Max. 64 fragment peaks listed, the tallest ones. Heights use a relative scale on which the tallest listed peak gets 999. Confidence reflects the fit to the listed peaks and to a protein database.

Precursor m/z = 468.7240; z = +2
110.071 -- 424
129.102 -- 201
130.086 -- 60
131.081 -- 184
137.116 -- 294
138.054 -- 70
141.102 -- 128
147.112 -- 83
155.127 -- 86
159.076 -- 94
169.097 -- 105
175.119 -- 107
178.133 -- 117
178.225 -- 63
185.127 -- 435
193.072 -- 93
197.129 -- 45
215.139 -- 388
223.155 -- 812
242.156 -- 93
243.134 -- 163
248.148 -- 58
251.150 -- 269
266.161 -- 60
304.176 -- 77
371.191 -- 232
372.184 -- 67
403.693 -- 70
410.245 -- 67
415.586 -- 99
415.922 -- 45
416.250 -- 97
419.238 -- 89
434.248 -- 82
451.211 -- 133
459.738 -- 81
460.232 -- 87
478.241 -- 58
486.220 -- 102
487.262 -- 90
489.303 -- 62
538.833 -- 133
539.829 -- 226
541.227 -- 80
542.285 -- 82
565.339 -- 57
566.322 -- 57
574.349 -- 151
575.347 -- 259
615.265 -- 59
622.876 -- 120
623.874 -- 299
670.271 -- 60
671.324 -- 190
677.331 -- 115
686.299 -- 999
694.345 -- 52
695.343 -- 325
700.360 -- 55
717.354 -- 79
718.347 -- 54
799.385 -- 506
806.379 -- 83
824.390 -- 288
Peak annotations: 185.127 y1 +R(+10), 371.191 y3 +AD, 486.220 y4 +D, 615.265 y5 +E, 686.299 y6 +A, 799.385 y7 +I, 251.150 b2 +HI, 304.176 b3-H2O, 223.155 a2, 110.071 H immonium
Peptide: HIAEDADR(+10)
How sure: firm
Alternatives: none close
Mods: a heavy SILAC label on R8; Elemental formula: C31[13C]6H59N9[15N]4O15; Bond coverage: 6 of 7; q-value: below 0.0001; Protein match: Tropomyosin alpha-1 chain (TPM1, P09493); Location: 153-160; Measured neutral mass: 935.433 Da; Order not shown by the fragments: A6-D7

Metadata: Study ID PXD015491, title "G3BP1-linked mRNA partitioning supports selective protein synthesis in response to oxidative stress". The sample was prepared from Homo sapiens. The sample: strain: PC-3; material: cells; extract: streptavidin pull-down of APEX-biotinylated proteins; silac mix: light empty-vector APEX control and heavy APEX-G3BP1. Protein cleavage by trypsin. Instrument and fragmentation method: Orbitrap Fusion Lumos, HCD.